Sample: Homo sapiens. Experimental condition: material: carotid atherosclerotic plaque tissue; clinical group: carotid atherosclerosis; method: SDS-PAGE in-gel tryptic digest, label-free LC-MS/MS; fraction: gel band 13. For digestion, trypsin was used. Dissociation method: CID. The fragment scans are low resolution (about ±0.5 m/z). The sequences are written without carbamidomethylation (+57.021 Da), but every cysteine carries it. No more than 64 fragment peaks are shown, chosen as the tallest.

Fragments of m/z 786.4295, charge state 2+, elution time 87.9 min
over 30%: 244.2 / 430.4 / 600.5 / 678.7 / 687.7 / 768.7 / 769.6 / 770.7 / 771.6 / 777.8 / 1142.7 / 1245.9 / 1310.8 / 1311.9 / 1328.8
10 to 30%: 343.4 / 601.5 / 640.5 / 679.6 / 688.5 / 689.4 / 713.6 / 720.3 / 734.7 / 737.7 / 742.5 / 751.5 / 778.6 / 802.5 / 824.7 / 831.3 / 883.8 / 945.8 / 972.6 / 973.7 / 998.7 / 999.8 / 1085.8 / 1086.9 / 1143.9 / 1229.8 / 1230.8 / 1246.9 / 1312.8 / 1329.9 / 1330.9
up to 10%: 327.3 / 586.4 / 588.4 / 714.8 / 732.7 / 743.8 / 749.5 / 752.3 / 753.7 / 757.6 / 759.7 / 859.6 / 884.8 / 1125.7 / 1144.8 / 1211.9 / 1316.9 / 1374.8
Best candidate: VVQCSDLGLK(ac)SVPK (90%)
Mods: acetylation on K10; Calculated mass: 1570.8389 Da; Precursor error: +3.5 ppm; Explained intensity: 74%; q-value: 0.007; From protein: Biglycan (BGN, P21810); Taxon: Homo sapiens
Explained peaks: 244.2 -> y_2+ | 327.3 -> b_3+ | 343.4 -> y_3+ | 430.4 -> y_4+ | 600.5 -> y_5+ | 601.5 -> y_5+ isotope | 678.7 -> y_12-H2O++ | 687.7 -> y_12++ | 689.4 -> b_6+ | 713.6 -> y_6+ | 753.7 -> y_7-NH3+ | 770.7 -> y_7+ | 771.6 -> y_7+ isotope | 777.8 -> prec-H2O++ | 802.5 -> b_7+ | 859.6 -> b_8+ | 883.8 -> y_8+ | 884.8 -> y_8+ isotope | 972.6 -> b_9+ | 973.7 -> b_9+ isotope | 998.7 -> y_9+ | 999.8 -> y_9+ isotope | 1085.8 -> y_10+ | 1086.9 -> y_10+ isotope | 1125.7 -> b_10-NH3+ | 1142.7 -> b_10+ | 1143.9 -> b_10+ isotope | 1211.9 -> b_11-H2O+ | 1229.8 -> b_11+ | 1230.8 -> b_11+ isotope | 1245.9 -> y_11+ | 1246.9 -> y_11+ isotope | 1310.8 -> b_12-H2O+ | 1311.9 -> b_12-H2O+ isotope | 1328.8 -> b_12+ | 1329.9 -> b_12+ isotope